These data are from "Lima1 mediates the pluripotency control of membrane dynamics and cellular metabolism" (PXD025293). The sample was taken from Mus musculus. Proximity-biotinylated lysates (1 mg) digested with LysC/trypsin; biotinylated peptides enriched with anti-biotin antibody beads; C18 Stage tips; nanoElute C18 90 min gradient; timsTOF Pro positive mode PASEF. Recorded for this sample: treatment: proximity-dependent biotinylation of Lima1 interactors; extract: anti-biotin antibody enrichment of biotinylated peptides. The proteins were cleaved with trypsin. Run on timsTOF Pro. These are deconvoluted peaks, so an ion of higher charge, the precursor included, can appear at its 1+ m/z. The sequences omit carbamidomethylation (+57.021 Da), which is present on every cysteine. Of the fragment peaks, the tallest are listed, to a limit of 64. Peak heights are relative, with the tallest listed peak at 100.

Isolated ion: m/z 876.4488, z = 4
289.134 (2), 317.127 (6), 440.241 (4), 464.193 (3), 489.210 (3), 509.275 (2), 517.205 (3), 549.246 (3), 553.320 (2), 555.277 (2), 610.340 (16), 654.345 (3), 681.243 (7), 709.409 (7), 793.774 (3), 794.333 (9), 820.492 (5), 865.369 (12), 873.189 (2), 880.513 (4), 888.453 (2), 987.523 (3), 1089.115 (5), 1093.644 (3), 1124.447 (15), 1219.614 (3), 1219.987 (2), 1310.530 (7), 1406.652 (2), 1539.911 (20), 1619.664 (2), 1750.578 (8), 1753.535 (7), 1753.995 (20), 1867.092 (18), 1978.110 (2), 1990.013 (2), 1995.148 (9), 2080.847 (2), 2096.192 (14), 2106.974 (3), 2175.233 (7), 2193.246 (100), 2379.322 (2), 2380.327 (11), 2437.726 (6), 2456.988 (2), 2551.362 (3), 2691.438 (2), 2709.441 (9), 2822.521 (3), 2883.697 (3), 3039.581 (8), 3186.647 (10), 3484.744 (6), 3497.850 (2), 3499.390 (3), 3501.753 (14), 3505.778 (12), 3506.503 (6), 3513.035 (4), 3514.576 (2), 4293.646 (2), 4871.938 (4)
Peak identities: 440.24 y3 +QHR; 553.32 y4 +L; 610.34 y5 +G; 709.41 y6 +V; 1093.64 y10; 1539.91 y14; 1754.00 y16 +DV; 1867.09 y17 +L; 1995.15 y18 +Q; 2096.19 y19 +T; 2193.25 y20 +P; 2379.32 y21 +W; 793.77 y21+++; 2551.36 y23 +GD; 2709.44 y25 +AS; 2822.52 y26 +I; 3039.58 y28 +GC; 3186.65 y29 +F; 317.13 b3 +CGV; 464.19 b4 +F; 681.24 b6 +GC; 794.33 b7 +I; 865.37 b8 +A; 1124.45 b11 +SGD; 1310.53 b12 +W; 1978.11 y18-NH3; 2175.23 y20-H2O; 2691.44 y25-H2O; 1619.66 b15-NH3; 289.13 a3; 555.28 internal PTQLD; 654.35 internal PTQLDV
Ranked matches: {"CGVFGCIASGDWPTQLDVPHVITLGLVGLQHR": "99%"}
Modifications: only the fixed ones
Theoretical neutral mass: 3501.7649 Da
Precursor mass error: +0.3 ppm
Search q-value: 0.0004
Organism: Mus musculus
Peptide ends: one end was not made by the enzyme